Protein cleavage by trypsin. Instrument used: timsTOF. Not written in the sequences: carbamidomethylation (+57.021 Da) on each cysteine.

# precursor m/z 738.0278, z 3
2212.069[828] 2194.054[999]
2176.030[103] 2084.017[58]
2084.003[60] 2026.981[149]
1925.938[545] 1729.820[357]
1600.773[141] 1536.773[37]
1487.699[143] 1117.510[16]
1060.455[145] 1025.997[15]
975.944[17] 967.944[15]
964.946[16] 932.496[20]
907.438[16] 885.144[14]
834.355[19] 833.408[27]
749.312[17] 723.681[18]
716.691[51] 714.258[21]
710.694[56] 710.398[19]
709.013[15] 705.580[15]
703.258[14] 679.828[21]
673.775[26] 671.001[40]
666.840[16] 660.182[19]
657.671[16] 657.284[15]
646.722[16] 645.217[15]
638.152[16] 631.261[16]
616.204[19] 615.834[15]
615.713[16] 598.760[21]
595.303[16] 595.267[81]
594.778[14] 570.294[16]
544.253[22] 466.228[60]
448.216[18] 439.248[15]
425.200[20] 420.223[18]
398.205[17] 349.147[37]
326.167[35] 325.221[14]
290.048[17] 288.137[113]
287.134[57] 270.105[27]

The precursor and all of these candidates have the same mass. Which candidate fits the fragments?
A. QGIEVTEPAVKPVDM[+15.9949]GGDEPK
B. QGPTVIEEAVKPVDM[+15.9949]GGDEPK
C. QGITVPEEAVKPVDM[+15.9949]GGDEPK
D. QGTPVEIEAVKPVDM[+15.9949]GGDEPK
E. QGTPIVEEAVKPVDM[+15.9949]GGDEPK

The answer is D.

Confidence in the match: high
Explained peaks: 270.11 b3-NH3; 287.13 b3; 325.22 int. VKP; 326.17 int. PVE; 466.23 b5-NH3; 594.78 y11^2; 595.27 b6-NH3; 679.83 y13^2; 716.69 prec-CH4SO^3; 749.31 y7; 907.44 b9-H2O; 975.94 b19-H2O^2; 1060.46 y10; 1487.70 y14; 1536.77 y15-CH4SO; 1600.77 y15; 1729.82 y16; 1925.94 y18; 2026.98 y19; 2084.02 y20; 2212.07 prec